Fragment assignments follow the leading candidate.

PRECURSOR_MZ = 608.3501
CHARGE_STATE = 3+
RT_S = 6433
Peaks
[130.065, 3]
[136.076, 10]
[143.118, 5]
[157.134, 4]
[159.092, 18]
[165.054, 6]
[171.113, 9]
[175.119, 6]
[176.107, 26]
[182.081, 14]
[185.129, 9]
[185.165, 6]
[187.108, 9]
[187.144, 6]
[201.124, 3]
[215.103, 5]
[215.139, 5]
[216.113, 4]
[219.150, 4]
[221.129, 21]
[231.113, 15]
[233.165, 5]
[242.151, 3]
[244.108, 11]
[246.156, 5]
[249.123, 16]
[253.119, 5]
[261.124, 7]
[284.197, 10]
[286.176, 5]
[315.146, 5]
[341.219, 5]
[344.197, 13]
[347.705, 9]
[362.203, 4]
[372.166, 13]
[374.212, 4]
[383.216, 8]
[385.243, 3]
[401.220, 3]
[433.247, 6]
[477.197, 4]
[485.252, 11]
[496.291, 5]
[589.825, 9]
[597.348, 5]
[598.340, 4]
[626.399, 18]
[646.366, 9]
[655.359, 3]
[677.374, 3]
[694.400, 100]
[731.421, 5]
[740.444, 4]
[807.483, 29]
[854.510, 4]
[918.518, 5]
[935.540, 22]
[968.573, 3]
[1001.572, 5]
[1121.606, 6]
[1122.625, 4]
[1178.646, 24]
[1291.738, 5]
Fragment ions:
694.400  y6
807.483  y7
1178.646  y10
935.540  y8
221.129  a2
159.092  Imm-W
249.123  b2
231.113  b2-18
344.197  b3-18
372.166  internal-GWQ
485.252  internal-IGWQ
244.108  internal-GW
284.197  internal-IAV
185.129  internal-IA
589.825  y10^2
646.366  y11^2
347.705  y6^2
171.113  internal-AV
383.216  y3
1121.606  y9
433.247  b4
175.119  y1
187.144  internal-TI-28
286.176  internal-TIA
215.139  internal-TI
597.348  y5
731.421  y13^2
315.146  internal-WQ
246.156  y2
341.219  internal-AVIG
496.291  y4
143.118  internal-AV-28
1291.738  y11
918.518  y8-17
362.203  b3
157.134  internal-IA-28
216.113  internal-GW-28
385.243  internal-TIAV
677.374  y6-17
242.151  internal-QL
Call: FTIAVIGWQLPTLHAR
Reliability: firm, 99%
Formula: C87H135N23O20
Monoisotopic mass: 1822.0254 Da
Intensity explained: 74%
Bond coverage: 14 of 15
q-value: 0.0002
Neutral mass: 1822.028 Da
Order taken from the database: F1-T2

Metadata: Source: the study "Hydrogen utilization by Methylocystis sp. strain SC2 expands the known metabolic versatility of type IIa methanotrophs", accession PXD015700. Biological source: Methylocystis hydrogenophila. Sample conditions: strain: SC2; material: cells. Proteins were digested with trypsin. Mass spectrometer: Q Exactive.